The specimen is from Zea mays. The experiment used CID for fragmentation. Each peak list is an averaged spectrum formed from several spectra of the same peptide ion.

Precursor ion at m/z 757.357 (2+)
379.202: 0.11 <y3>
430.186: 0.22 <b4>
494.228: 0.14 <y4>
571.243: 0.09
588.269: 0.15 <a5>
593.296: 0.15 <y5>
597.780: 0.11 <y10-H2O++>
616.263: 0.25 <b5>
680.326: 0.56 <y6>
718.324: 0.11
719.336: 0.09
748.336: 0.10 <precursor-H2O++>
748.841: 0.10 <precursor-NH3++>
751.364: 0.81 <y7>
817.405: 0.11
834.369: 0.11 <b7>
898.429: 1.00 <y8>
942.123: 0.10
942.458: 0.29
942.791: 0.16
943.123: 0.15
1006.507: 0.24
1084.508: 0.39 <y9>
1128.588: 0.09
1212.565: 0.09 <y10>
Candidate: ATEQWFASVDGFR
Probability correct: 0.99
Elemental formula: C69H96N18O21 | Monoisotopic mass: 1512.6997 Da | Intensity explained: 75% | Cleavages seen: 8 of 12 | Order not fixed by the main ion series: A1-E3, G11-R13